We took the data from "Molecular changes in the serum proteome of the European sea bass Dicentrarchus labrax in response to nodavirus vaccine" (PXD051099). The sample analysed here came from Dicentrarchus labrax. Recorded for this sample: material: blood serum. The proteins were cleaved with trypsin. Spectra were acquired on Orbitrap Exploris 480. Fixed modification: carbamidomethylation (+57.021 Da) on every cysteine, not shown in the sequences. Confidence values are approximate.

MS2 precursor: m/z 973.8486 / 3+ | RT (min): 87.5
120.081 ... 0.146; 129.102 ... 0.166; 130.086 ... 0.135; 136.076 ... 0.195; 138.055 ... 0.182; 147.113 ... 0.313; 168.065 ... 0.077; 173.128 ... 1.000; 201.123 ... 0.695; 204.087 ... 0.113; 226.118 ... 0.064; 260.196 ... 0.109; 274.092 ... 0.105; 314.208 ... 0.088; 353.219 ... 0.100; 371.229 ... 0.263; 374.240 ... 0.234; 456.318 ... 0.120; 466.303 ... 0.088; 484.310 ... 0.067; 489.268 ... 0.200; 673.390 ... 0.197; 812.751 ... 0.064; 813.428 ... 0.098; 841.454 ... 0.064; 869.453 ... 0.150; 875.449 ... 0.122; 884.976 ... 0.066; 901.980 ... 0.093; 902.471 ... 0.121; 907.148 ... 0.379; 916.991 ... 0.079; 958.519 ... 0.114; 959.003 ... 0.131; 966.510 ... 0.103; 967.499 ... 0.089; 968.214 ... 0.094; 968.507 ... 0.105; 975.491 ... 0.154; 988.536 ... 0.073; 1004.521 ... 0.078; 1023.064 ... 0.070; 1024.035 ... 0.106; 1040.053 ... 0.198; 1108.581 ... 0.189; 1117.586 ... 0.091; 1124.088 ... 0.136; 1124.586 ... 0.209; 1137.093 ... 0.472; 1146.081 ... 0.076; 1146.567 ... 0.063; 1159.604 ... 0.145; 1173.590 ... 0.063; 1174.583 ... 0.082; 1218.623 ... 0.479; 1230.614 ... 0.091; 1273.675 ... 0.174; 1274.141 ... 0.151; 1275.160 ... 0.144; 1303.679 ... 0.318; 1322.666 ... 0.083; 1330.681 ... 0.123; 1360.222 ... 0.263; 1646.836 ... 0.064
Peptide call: TVLGLYGHYIRPQVGNYLSDAIDNIK 99%
Theoretical neutral mass: 2918.5290 Da; Precursor mass error: -1.7 ppm; Explained intensity: 79%; Bond coverage: 20 of 25; Neutral mass: 2918.524 Da
Assigned peaks:
120.081 ... 0.146 <unassigned>; 129.102 ... 0.166 <y1-H2O>; 130.086 ... 0.135 <y1-NH3>; 136.076 ... 0.195 <immonium Y>; 138.055 ... 0.182 <unassigned>; 147.113 ... 0.313 <y1>; 168.065 ... 0.077 <unassigned>; 173.128 ... 1.000 <a2>; 201.123 ... 0.695 <b2>; 204.087 ... 0.113 <unassigned>; 226.118 ... 0.064 <internal PQ>; 260.196 ... 0.109 <y2>; 274.092 ... 0.105 <unassigned>; 314.208 ... 0.088 <b3>; 353.219 ... 0.100 <b4-H2O>; 371.229 ... 0.263 <b4>; 374.240 ... 0.234 <y3>; 456.318 ... 0.120 <a5>; 466.303 ... 0.088 <b5-H2O>; 484.310 ... 0.067 <b5>; 489.268 ... 0.200 <y4>; 673.390 ... 0.197 <y6>; 812.751 ... 0.064 <unassigned>; 813.428 ... 0.098 <unassigned>; 841.454 ... 0.064 <b8>; 869.453 ... 0.150 <y23+++>; 875.449 ... 0.122 <y8>; 884.976 ... 0.066 <b16++>; 901.980 ... 0.093 <y16++>; 902.471 ... 0.121 <unassigned>; 907.148 ... 0.379 <y24+++>; 916.991 ... 0.079 <unassigned>; 958.519 ... 0.114 <y17++>; 959.003 ... 0.131 <unassigned>; 966.510 ... 0.103 <b17++>; 967.499 ... 0.089 <unassigned>; 968.214 ... 0.094 <unassigned>; 968.507 ... 0.105 <unassigned>; 975.491 ... 0.154 <unassigned>; 988.536 ... 0.073 <y9>; 1004.521 ... 0.078 <b9>; 1023.064 ... 0.070 <b18++>; 1024.035 ... 0.106 <unassigned>; 1040.053 ... 0.198 <y18++>; 1108.581 ... 0.189 <y19++>; 1117.586 ... 0.091 <unassigned>; 1124.088 ... 0.136 <b20++>; 1124.586 ... 0.209 <b20++ iso1>; 1137.093 ... 0.472 <y20++>; 1146.081 ... 0.076 <unassigned>; 1146.567 ... 0.063 <unassigned>; 1159.604 ... 0.145 <b21++>; 1173.590 ... 0.063 <unassigned>; 1174.583 ... 0.082 <unassigned>; 1218.623 ... 0.479 <y21++>; 1230.614 ... 0.091 <unassigned>; 1273.675 ... 0.174 <b23++>; 1274.141 ... 0.151 <unassigned>; 1275.160 ... 0.144 <y22++>; 1303.679 ... 0.318 <y23++>; 1322.666 ... 0.083 <y12>; 1330.681 ... 0.123 <b24++>; 1360.222 ... 0.263 <y24++>; 1646.836 ... 0.064 <y15>